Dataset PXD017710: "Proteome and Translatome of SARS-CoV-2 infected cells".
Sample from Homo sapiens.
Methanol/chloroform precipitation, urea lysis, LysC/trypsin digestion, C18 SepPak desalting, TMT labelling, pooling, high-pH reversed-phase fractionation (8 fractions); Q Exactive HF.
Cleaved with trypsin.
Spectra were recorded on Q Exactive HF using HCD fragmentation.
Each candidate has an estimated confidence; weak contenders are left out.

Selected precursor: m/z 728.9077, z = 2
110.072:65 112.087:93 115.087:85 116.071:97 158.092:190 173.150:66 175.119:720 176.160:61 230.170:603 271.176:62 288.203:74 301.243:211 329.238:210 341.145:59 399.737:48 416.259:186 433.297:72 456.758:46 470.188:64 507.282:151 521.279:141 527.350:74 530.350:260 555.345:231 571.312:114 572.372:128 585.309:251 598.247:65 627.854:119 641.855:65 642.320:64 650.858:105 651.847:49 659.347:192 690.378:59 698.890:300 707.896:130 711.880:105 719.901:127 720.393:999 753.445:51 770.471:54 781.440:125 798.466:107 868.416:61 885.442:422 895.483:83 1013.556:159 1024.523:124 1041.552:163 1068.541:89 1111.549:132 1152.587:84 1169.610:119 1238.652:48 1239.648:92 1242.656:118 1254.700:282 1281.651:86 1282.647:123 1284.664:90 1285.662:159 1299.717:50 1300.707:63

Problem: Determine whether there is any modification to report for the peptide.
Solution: Yes. Modification entry: a TMT 6/10/11-plex tag on the N-terminus.

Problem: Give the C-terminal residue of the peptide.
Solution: R, that is, arginine.

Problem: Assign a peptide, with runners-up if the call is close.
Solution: (+229.16)-VSRPENEQLR (prob. 0.99)

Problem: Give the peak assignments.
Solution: 112.09 [Imm-R-NH3] | 158.09 [y1-NH3] | 175.12 [y1] | 230.17 [whole tag] | 271.18 [y2-NH3] | 288.20 [y2] | 301.24 [a1] | 329.24 [b1] | 341.15 [internal PEN] | 399.74 [b5++] | 416.26 [y3] | 456.76 [b6++] | 470.19 [internal PENE] | 521.28 [b7++] | 555.35 [b3-NH3] | 572.37 [b3] | 585.31 [b8++] | 598.25 [internal PENEQ] | 641.86 [b9++] | 642.32 [y5-NH3] | 659.35 [y5] | 719.90 [p-H2O++] | 720.39 [p-NH3++] | 770.47 [a5] | 781.44 [b5-NH3] | 798.47 [b5] | 868.42 [y7-NH3] | 885.44 [y7] | 895.48 [b6-NH3] | 1013.56 [a7] | 1024.52 [b7-NH3] | 1041.55 [b7] | 1111.55 [y9-NH3] | 1152.59 [b8-NH3] | 1169.61 [b8]